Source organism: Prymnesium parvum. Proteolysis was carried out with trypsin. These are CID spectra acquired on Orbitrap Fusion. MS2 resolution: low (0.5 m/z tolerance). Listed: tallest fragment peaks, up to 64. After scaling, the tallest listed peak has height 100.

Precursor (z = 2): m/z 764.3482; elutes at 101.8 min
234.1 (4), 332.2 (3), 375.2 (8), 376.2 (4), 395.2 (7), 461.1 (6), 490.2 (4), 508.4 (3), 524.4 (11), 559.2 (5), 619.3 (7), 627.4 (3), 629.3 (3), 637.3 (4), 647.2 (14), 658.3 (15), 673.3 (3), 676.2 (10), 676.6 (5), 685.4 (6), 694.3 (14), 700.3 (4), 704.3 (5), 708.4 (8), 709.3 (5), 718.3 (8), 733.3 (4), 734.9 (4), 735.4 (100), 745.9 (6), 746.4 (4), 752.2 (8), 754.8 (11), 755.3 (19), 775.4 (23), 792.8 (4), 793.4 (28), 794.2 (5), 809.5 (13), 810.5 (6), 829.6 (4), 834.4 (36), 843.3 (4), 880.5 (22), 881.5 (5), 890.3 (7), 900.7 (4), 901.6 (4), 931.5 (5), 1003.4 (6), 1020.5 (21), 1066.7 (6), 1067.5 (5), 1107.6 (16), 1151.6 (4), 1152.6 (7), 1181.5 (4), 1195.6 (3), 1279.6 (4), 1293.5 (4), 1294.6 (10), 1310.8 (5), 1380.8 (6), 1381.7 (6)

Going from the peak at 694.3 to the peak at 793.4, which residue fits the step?
Delta = 99.1; match: valine (V) (residue mass 99.1).

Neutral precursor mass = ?
1526.682 Da, from (m/z − 1.00728) × 2.

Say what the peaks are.
y2 234.1
b3-H2O 332.2
b5-H2O 490.2
y11 2+ 647.2
b6-H2O 676.2
b6 694.3
y6-NH3 718.3
y6 735.4
prec-H2O 2+ 755.3
b7-H2O 775.4
b7 793.4
b7 13C 794.2
y7 834.4
b8 890.3
y8-NH3 1003.4
y8 1020.5
y9 1107.6
b10 1181.5
b11 1294.6
b12 1381.7

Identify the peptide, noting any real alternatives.
SFDASWVPC[+57.0215]MISK - high, 99%

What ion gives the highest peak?
Ion: y6. m/z: 735.4. Corresponds to the last 6 residues (PCMISK), charge 1+.

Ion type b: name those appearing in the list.
b6, b7, b8, b10, b11 and b12.